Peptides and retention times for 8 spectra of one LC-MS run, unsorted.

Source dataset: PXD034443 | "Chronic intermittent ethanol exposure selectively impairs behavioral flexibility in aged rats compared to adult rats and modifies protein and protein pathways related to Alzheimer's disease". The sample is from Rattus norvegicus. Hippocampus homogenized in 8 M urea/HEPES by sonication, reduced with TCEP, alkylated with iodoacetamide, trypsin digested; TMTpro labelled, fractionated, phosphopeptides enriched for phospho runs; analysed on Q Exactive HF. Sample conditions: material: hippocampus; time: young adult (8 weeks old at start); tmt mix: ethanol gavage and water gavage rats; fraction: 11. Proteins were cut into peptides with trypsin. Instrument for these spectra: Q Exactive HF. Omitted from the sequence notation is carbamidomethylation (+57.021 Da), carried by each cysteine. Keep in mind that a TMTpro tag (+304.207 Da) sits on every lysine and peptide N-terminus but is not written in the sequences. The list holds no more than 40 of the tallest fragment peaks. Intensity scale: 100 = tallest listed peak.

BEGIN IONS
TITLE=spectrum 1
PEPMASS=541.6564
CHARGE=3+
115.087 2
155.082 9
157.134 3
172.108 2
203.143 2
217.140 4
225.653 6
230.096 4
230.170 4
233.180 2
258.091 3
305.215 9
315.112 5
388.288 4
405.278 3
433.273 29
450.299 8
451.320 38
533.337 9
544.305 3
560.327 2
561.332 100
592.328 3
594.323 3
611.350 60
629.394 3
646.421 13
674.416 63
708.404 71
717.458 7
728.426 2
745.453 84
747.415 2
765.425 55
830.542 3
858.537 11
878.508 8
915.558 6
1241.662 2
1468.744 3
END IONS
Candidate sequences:
1. QQLAIGPCK, 99%
Explained peaks: [(451.320, "y1"), (611.350, "y2"), (708.404, "y3"), (765.425, "y4"), (878.508, "y5"), (433.273, "b1"), (561.332, "b2"), (674.416, "b3"), (745.453, "b4"), (858.537, "b5"), (915.558, "b6"), (594.323, "y2-NH3"), (747.415, "y4-H2O"), (544.305, "b2-NH3"), (728.426, "b4-NH3"), (405.278, "a1"), (533.337, "a2"), (646.421, "a3"), (717.458, "a4"), (830.542, "a5"), (155.082, "int GP"), (230.096, "int PC-CO"), (258.091, "int PC"), (315.112, "int GPC"), (305.215, "cleaved tag")]
Recorded at 57.2 min

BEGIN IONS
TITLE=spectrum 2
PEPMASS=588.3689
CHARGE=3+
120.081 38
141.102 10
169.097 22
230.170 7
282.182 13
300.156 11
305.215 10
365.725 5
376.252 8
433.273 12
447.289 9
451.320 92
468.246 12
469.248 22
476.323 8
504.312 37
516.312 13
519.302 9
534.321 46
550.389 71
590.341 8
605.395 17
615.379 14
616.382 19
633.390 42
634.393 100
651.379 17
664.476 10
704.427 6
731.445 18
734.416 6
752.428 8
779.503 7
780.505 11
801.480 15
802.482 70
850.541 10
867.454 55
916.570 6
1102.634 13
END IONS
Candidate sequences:
1. AASVPALADLVK, 99%
Explained peaks: [(451.320, "y1"), (550.389, "y2"), (376.252, "b1"), (447.289, "b2"), (534.321, "b3"), (633.390, "b4"), (801.480, "b6"), (516.312, "b3-H2O"), (615.379, "b4-H2O"), (605.395, "a4"), (282.182, "int PAL"), (300.156, "int LAD"), (468.246, "int PALAD"), (305.215, "cleaved tag")]
Recorded at 87.3 min

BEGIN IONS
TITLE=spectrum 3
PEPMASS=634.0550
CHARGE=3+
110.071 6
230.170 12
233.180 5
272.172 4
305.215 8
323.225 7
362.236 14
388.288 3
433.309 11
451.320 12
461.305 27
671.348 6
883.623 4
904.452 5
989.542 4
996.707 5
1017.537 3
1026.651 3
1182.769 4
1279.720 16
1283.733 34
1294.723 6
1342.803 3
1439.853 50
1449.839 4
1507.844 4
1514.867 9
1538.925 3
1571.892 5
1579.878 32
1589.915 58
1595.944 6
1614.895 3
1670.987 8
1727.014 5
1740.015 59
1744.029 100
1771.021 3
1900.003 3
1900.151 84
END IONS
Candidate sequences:
1. GVPCGELKK, 99%
Explained peaks: [(451.320, "y1"), (883.623, "y2"), (996.707, "y3"), (1182.769, "y5"), (1342.803, "y6"), (1439.853, "y7"), (1538.925, "y8"), (362.236, "b1"), (461.305, "b2"), (904.452, "b6"), (1017.537, "b7"), (1449.839, "b8"), (433.309, "a2"), (989.542, "a7"), (1900.151, "p"), (305.215, "cleaved tag")]
Recorded at 48.2 min

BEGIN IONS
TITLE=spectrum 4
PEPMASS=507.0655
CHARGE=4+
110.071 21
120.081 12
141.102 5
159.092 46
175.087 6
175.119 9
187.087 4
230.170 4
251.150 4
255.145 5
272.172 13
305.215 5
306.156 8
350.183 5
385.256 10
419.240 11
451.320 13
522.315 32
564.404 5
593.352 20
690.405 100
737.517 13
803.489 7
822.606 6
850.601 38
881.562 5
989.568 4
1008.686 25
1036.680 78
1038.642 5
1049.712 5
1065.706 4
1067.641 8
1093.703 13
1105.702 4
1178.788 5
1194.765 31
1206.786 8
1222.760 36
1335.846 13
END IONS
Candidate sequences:
1. KLWWLPAHLPR, 99%
Explained peaks: [(175.119, "y1"), (272.172, "y2"), (385.256, "y3"), (522.315, "y4"), (593.352, "y5"), (690.405, "y6"), (803.489, "y7"), (989.568, "y8"), (737.517, "b1"), (850.601, "b2"), (1036.680, "b3"), (1222.760, "b4"), (1335.846, "b5"), (255.145, "y2-NH3"), (822.606, "a2"), (1008.686, "a3"), (1194.765, "a4"), (251.150, "int HL"), (306.156, "int PAH"), (419.240, "int LPAH"), (110.071, "immonium H"), (159.092, "immonium W"), (305.215, "cleaved tag")]
Recorded at 76.5 min

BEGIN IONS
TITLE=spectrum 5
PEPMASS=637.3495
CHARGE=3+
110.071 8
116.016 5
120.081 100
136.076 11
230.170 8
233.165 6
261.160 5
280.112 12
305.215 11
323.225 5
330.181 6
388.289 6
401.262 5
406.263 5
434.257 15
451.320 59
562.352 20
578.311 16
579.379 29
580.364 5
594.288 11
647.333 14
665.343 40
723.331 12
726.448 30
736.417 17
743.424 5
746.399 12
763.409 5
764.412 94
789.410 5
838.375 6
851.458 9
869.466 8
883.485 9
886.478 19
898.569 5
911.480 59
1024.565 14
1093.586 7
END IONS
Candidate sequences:
1. TGDSVFLCFQK, 99%
Explained peaks: [(451.320, "y1"), (579.379, "y2"), (726.448, "y3"), (886.478, "y4"), (406.263, "b1"), (578.311, "b3"), (665.343, "b4"), (764.412, "b5"), (911.480, "b6"), (1024.565, "b7"), (562.352, "y2-NH3"), (647.333, "b4-H2O"), (746.399, "b5-H2O"), (736.417, "a5"), (883.485, "a6"), (233.165, "int FL-CO"), (261.160, "int FL"), (120.081, "immonium F"), (305.215, "cleaved tag")]
Recorded at 81.8 min

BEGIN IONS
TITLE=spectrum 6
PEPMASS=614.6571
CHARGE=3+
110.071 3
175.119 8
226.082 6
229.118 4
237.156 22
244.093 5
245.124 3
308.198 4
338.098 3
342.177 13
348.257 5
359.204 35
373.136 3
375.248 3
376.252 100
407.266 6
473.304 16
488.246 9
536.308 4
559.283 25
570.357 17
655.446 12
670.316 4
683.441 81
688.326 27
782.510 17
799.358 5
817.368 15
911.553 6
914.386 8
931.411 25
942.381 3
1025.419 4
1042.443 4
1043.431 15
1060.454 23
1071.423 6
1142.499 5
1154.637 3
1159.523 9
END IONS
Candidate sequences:
1. APPLVENEEAEPSR, 99%
Explained peaks: [(175.119, "y1"), (359.204, "y3"), (488.246, "y4"), (559.283, "y5"), (688.326, "y6"), (817.368, "y7"), (931.411, "y8"), (1060.454, "y9"), (1159.523, "y10"), (376.252, "b1"), (473.304, "b2"), (570.357, "b3"), (683.441, "b4"), (782.510, "b5"), (911.553, "b6"), (1154.637, "b8"), (245.124, "y2-NH3"), (342.177, "y3-NH3"), (670.316, "y6-H2O"), (799.358, "y7-H2O"), (914.386, "y8-NH3"), (1042.443, "y9-H2O"), (1043.431, "y9-NH3"), (1142.499, "y10-NH3"), (348.257, "a1"), (655.446, "a4"), (226.082, "int EN-H2O"), (229.118, "int VE"), (244.093, "int EN"), (308.198, "int PPL"), (373.136, "int ENE"), (407.266, "int PPLV"), (536.308, "int PPLVE")]
Recorded at 52.6 min

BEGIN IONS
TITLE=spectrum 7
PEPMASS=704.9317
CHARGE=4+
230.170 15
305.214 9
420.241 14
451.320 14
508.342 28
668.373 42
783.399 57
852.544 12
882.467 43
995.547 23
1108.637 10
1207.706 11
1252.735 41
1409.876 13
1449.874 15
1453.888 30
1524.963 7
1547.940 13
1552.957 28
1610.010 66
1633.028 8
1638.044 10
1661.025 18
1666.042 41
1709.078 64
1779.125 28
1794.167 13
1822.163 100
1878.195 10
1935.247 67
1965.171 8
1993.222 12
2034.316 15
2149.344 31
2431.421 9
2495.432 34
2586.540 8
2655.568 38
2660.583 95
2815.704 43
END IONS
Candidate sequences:
1. DKPLKDVIIVDCGK, 99%
Explained peaks: [(451.320, "y1"), (508.342, "y2"), (668.373, "y3"), (783.399, "y4"), (882.467, "y5"), (995.547, "y6"), (1108.637, "y7"), (1207.706, "y8"), (1965.171, "y12"), (420.241, "b1"), (852.544, "b2"), (1610.010, "b6"), (1709.078, "b7"), (1822.163, "b8"), (1935.247, "b9"), (2034.316, "b10"), (2149.344, "b11"), (1794.167, "a8"), (305.214, "cleaved tag")]
Recorded at 67.8 min

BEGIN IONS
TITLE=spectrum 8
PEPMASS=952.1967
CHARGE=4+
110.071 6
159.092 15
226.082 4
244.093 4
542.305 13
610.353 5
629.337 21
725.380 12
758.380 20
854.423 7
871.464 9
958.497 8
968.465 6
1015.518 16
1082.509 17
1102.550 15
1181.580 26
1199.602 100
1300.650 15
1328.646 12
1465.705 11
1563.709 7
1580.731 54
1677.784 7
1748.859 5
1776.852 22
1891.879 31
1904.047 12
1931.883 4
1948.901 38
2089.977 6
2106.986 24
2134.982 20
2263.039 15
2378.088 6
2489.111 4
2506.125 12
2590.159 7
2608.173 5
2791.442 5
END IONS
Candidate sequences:
1. SFADENNVFHDPVDGWQNETPSGSLESPAQAR, 99%
Explained peaks: [(542.305, "y5"), (629.337, "y6"), (758.380, "y7"), (871.464, "y8"), (958.497, "y9"), (1015.518, "y10"), (1102.550, "y11"), (1199.602, "y12"), (1300.650, "y13"), (610.353, "b3"), (725.380, "b4"), (854.423, "b5"), (968.465, "b6"), (1082.509, "b7"), (1181.580, "b8"), (1328.646, "b9"), (1465.705, "b10"), (1580.731, "b11"), (1677.784, "b12"), (1776.852, "b13"), (1891.879, "b14"), (1948.901, "b15"), (2134.982, "b16"), (2263.039, "b17"), (2506.125, "b19"), (2608.173, "y24-NH3"), (1563.709, "b11-NH3"), (1931.883, "b15-NH3"), (2489.111, "b19-NH3"), (2590.159, "b20-NH3"), (1748.859, "a13"), (2106.986, "a16"), (226.082, "int EN-H2O"), (244.093, "int EN"), (110.071, "immonium H"), (159.092, "immonium W")]
Recorded at 78.6 min